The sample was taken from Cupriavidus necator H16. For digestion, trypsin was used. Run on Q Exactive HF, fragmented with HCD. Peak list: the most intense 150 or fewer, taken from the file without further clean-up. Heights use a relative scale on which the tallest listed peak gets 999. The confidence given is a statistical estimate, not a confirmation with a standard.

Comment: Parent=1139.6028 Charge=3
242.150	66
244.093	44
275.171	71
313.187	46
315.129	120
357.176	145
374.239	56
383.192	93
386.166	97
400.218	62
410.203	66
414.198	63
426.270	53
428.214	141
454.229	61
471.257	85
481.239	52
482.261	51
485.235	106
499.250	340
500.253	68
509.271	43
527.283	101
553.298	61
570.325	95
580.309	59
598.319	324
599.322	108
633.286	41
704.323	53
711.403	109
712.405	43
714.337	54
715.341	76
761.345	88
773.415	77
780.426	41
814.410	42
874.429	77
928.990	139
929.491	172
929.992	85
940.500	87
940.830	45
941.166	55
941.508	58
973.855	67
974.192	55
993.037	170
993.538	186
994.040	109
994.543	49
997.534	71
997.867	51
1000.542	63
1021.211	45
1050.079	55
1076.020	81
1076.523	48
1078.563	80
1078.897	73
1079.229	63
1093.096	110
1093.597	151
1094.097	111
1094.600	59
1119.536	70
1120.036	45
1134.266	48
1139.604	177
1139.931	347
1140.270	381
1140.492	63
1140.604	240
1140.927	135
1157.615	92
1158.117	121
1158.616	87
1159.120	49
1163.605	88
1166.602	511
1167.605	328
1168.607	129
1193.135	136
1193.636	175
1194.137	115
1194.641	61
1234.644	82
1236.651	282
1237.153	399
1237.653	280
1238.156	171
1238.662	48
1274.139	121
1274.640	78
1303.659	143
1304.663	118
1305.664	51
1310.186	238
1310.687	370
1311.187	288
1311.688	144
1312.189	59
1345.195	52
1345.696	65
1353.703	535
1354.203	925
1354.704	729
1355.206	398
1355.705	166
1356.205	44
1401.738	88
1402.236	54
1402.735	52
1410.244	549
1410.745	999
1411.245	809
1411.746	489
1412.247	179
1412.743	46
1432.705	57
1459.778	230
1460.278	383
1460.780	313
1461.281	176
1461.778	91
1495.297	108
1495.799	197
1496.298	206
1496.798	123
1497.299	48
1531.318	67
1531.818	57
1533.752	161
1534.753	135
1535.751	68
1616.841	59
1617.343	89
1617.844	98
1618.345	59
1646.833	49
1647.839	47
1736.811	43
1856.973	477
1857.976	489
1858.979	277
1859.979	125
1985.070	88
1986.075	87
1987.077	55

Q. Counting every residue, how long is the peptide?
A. Number of residues: 31.

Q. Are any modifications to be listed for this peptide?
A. No, none to report.

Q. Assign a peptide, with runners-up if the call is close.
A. ALGDAAVLSFSAESIKPLITEHPELIFNFMR
Estimated confidence: very high
Other possibilities: none in contention

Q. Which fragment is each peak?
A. 242.150 (b3), 244.093 (internal GDA), 315.129 (internal GDAA), 357.176 (b4), 400.218 (a5), 410.203 (b5-H2O), 426.270 (internal SIKP), 428.214 (b5), 471.257 (a6), 481.239 (b6-H2O), 499.250 (b6), 500.253 (b6 isotope), 570.325 (a7), 580.309 (b7-H2O), 598.319 (b7), 599.322 (b7 isotope), 711.403 (b8), 712.405 (b8 isotope), 714.337 (y5), 780.426 (b9-H2O), 928.990 (y15++), 929.491 (y15++ isotope), 929.992 (y15++ 2nd isotope), 940.500 (y7), 941.508 (y7 isotope), 1093.096 (y18++), 1093.597 (y18++ isotope), 1094.097 (y18++ 2nd isotope), 1094.600 (y18++ 3rd isotope), 1139.604 (precursor+++), 1139.931 (precursor+++ isotope), 1140.270 (precursor+++ 2nd isotope), 1140.604 (precursor+++ 3rd isotope), 1157.615 (y19++), 1158.117 (y19++ isotope), 1158.616 (y19++ 2nd isotope), 1159.120 (y19++ 3rd isotope), 1166.602 (y9), 1167.605 (y9 isotope), 1168.607 (y9 2nd isotope), 1193.135 (y20++), 1193.636 (y20++ isotope), 1194.137 (y20++ 2nd isotope), 1194.641 (y20++ 3rd isotope), 1236.651 (y21++), 1237.153 (y21++ isotope), 1237.653 (y21++ 2nd isotope), 1238.156 (y21++ 3rd isotope), 1303.659 (y10), 1304.663 (y10 isotope), 1305.664 (y10 2nd isotope), 1310.186 (y22++), 1310.687 (y22++ isotope), 1311.187 (y22++ 2nd isotope), 1311.688 (y22++ 3rd isotope), 1353.703 (y23++), 1354.203 (y23++ isotope), 1354.704 (y23++ 2nd isotope), 1355.206 (y23++ 3rd isotope), 1401.738 (y24-NH3++), 1402.236 (y24-NH3++ isotope), 1402.735 (y24-NH3++ 2nd isotope), 1410.244 (y24++), 1410.745 (y24++ isotope), 1411.245 (y24++ 2nd isotope), 1411.746 (y24++ 3rd isotope), 1459.778 (y25++), 1460.278 (y25++ isotope), 1460.780 (y25++ 2nd isotope), 1461.281 (y25++ 3rd isotope), 1495.297 (y26++), 1495.799 (y26++ isotope), 1496.298 (y26++ 2nd isotope), 1496.798 (y26++ 3rd isotope), 1533.752 (y12), 1534.753 (y12 isotope), 1535.751 (y12 2nd isotope), 1616.841 (y29++), 1617.343 (y29++ isotope), 1617.844 (y29++ 2nd isotope), 1618.345 (y29++ 3rd isotope), 1646.833 (y13), 1647.839 (y13 isotope), 1856.973 (y15), 1857.976 (y15 isotope), 1858.979 (y15 2nd isotope), 1859.979 (y15 3rd isotope)

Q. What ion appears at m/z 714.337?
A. The ion y5 gives the peak at m/z 714.337; it corresponds to the last 5 residues (FNFMR), charge 1+.

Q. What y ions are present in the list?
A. y5, y7, y9, y10, y12, y13, y15, y18, y19, y20, y21, y22, y23, y24, y25, y26 and y29.